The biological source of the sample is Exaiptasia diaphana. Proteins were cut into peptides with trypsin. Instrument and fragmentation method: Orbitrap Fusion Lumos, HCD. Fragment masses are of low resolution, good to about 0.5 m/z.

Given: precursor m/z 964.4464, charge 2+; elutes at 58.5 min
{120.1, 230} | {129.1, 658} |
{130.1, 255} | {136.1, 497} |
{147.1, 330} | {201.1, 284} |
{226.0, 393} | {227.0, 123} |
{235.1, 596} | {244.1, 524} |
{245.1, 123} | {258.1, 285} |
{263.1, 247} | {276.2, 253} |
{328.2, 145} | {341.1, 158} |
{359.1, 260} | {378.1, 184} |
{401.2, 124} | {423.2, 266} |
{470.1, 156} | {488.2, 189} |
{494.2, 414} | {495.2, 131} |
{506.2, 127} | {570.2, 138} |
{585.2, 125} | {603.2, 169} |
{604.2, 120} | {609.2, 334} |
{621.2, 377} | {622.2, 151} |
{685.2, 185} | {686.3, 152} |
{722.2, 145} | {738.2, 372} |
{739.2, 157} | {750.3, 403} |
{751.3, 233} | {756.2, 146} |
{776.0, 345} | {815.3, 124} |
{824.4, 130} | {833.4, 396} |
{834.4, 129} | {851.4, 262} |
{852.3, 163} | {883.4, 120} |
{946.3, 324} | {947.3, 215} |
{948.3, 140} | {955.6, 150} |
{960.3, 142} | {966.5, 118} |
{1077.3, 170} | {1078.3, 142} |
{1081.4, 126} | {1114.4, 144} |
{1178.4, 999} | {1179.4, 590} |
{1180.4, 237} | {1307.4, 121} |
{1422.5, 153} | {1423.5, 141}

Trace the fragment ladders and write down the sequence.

The precursor at m/z 964.4464 with charge 2+ has a neutral mass of 1926.878 Da.

We read the y series from the C-terminus, starting from water plus a proton (19.018):
y1 147.1: +128.1 = K/Q
y2 276.2: +129.1 = E
y3 423.2: +147.0 = F
y4 494.2: +71.0 = A
y5 609.2: +115.0 = D
y6 738.2: +129.0 = E
y7 851.4: +113.2 = L/I
y9 1081.4: +230.0 = possibly D + D, or E + T, or M + V
y10 1178.4: +97.0 = P
y11 1307.4: +129.0 = E
y12 1422.5: +115.1 = D
Whole peptide (MH+) minus the last y ion: 505.4 = a gap that this step does not resolve

b ions, from the N-terminus, starting at a proton (1.007):
b2 263.1: +262.1 = possibly D + F, or D + M(+15.99), or M + M, or V + Y
b3 378.1: +115.0 = D
b4 506.2: +128.1 = K/Q
b5 621.2: +115.0 = D
b6 750.3: +129.1 = E
b? 1077.3: +327.0 = a gap that this step does not resolve

These steps get as far as <gap 262.1>D(K/Q)DEP<gap 230.0>LEDAFE(K/Q), leaving the gaps open. I and L are not distinguished.

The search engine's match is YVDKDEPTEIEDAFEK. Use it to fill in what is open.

- YV: calculated 262.132, observed 262.1
- TE: calculated 230.090, observed 230.0
Whole peptide: calculated 1926.873 Da, measured 1926.878.

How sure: high, 99%
Fragment annotation: 147.1 [y1], 276.2 [y2], 423.2 [y3], 494.2 [y4], 609.2 [y5], 738.2 [y6], 851.4 [y7], 1081.4 [y9], 1178.4 [y10], 1307.4 [y11], 1422.5 [y12], 776.0 [y13 2+], 833.4 [y14 2+], 263.1 [b2], 378.1 [b3], 506.2 [b4], 621.2 [b5], 750.3 [b6], 1077.3 [b9], 129.1 [y1-H2O], 258.1 [y2-H2O], 488.2 [b4-H2O], 603.2 [b5-H2O], 235.1 [a2], 722.2 [a6], 955.6 [prec-H2O 2+], 120.1 [F immonium], 495.2 [y4 13C], 622.2 [b5 13C], 739.2 [y6 13C], 751.3 [b6 13C], 852.3 [y7 13C], 1078.3 [b9 13C], 1179.4 [y10 13C], 1423.5 [y12 13C]